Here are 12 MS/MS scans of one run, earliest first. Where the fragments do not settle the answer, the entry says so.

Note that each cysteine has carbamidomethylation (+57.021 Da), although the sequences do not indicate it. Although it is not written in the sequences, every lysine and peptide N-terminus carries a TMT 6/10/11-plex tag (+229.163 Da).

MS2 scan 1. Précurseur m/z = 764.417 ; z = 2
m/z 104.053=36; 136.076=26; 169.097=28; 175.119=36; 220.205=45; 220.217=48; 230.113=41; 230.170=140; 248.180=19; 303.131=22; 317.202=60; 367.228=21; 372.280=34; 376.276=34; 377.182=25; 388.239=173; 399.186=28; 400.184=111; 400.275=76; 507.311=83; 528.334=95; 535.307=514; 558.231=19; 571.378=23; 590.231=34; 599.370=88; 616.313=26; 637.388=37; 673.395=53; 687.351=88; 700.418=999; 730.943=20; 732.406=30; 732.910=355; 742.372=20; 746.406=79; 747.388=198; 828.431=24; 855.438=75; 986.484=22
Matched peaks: none
Matches: not identified

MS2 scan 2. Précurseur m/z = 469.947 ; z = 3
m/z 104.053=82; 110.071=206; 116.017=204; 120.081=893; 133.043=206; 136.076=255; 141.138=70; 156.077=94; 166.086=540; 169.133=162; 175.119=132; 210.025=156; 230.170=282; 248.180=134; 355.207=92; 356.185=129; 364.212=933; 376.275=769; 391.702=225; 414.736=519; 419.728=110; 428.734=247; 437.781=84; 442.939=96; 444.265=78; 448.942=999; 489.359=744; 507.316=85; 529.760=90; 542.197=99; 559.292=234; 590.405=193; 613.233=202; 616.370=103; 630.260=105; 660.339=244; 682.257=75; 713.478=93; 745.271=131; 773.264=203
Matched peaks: none
Matches: no peptide assigned

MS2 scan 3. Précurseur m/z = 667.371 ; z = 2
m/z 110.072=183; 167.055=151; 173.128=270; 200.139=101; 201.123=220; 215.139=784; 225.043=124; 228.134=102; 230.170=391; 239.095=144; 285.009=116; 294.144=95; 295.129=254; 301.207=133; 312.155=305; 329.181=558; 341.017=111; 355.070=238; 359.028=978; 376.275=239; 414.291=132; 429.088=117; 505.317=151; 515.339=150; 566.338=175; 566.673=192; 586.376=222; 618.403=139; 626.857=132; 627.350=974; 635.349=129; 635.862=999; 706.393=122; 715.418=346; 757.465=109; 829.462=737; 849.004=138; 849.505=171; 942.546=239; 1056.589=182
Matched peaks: none
Matches: no peptide assigned

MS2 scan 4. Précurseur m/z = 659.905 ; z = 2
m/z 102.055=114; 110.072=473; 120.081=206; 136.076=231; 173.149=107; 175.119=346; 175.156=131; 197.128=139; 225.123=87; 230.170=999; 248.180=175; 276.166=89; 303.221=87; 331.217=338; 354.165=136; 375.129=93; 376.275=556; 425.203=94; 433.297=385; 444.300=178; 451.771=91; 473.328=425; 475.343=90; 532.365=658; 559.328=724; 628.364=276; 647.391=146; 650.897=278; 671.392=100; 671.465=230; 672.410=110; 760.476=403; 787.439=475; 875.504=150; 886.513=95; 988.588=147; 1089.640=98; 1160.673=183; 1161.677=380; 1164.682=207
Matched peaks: none
Matches: no peptide assigned

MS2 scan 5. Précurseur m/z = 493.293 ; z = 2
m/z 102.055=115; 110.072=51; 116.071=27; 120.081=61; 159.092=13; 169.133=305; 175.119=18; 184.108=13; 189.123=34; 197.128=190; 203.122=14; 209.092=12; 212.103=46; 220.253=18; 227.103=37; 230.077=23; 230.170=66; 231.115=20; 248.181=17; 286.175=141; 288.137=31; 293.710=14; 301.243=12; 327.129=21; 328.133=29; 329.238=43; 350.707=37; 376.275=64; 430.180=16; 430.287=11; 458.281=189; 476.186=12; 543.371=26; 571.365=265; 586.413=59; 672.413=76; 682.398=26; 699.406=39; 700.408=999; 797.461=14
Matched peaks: 189.123 y2 +VA, 286.175 y3 +P, 329.238 b1 +V, 458.281 b2 +E, 571.365 b3 +I, 700.408 b4 +E, 797.461 b5 +P, 682.398 b4-H2O, 301.243 a1, 430.287 a2, 543.371 a3, 672.413 a4, 169.133 int PV-CO, 197.128 int PV, 209.092 int EP-H2O, 227.103 int EP, 102.055 imm(E), 230.170 cleaved tag
Matches:
1. VEIEPVA	60%

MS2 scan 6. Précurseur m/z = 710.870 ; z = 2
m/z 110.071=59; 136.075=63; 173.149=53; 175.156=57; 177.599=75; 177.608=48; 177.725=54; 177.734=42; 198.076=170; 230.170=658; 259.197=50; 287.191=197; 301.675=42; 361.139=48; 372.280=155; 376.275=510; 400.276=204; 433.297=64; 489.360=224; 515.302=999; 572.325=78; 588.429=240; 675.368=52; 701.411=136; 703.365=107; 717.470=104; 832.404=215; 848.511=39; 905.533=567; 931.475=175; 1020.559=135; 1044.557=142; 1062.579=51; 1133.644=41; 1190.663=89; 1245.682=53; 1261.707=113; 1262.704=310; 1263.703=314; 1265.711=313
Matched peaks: none
Matches: no confident match
A peptide near this m/z would explain some peaks: GIDGMEVLK [z=2] - 376.275 y1, 400.276 b2, 489.360 y2, 515.302 b3, 572.325 b4, 588.429 y3, 703.365 b5, 717.470 y4, 832.404 b6, 848.511 y5, 905.533 y6, 931.475 b7, 1020.559 y7, 1044.557 b8, 1133.644 y8

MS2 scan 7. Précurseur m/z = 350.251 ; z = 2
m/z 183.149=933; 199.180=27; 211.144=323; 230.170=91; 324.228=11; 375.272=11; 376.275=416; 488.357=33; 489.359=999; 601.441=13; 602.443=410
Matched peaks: none
Matches: no reliable match

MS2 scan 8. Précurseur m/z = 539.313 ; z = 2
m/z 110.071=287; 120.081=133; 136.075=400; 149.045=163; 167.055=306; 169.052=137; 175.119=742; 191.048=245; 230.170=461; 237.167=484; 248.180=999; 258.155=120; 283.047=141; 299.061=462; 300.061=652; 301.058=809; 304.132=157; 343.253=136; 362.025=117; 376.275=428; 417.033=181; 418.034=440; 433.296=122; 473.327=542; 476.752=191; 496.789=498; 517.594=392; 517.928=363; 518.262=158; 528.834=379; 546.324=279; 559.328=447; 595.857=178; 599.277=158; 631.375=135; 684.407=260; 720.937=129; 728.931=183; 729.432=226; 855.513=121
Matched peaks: none
Matches: unknown

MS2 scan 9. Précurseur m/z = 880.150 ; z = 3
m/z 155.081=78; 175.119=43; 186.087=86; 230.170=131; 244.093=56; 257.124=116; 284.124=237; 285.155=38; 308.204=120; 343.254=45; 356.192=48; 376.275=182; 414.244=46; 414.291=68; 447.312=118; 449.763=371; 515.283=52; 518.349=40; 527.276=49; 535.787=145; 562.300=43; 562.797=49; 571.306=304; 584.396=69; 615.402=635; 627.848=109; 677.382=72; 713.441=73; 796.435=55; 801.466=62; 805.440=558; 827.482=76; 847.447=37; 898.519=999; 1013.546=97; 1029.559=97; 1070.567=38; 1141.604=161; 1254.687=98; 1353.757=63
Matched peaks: none
Matches: no reliable match

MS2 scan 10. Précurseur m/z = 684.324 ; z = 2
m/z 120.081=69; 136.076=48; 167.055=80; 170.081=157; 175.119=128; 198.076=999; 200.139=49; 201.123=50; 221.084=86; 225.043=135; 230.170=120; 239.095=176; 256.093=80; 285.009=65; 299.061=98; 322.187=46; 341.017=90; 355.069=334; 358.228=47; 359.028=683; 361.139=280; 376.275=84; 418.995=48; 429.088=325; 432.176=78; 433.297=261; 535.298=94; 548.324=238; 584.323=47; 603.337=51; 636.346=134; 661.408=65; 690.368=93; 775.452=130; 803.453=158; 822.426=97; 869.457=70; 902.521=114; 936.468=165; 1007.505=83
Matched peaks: none
Matches: no confident match

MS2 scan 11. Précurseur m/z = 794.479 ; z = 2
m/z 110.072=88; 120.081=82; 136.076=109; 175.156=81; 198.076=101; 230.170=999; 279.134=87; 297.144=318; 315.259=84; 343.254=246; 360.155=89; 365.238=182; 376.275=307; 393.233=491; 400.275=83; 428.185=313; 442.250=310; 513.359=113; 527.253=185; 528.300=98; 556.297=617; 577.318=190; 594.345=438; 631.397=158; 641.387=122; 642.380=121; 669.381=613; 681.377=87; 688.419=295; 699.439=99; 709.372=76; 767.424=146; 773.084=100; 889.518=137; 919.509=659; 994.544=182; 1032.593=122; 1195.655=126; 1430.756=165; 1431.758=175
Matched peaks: none
Matches: unidentified

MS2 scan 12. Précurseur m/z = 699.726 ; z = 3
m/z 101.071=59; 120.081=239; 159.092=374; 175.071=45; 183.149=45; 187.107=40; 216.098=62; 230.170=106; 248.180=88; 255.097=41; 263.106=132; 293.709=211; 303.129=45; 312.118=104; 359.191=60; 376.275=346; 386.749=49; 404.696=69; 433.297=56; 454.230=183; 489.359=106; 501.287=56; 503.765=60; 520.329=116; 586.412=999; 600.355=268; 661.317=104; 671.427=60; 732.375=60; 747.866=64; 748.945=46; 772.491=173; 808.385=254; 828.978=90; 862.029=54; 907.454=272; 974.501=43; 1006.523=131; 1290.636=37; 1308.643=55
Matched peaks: none
Matches: not identified

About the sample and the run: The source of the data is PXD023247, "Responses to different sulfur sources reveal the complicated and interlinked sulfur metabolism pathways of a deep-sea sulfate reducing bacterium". The sample under study is from Oceanidesulfovibrio marinus. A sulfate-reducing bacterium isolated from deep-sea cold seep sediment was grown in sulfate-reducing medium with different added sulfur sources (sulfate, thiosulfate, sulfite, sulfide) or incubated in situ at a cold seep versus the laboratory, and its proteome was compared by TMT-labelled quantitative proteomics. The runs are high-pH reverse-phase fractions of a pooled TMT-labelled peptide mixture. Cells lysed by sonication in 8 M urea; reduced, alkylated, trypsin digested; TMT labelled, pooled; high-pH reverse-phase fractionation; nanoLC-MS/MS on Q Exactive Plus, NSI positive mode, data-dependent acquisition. Recorded for this sample: run type: fraction series; strain: CS1; material: cells. For digestion, trypsin was used. The peptide ions were fragmented by HCD; the mass spectrometer was Q Exactive Plus.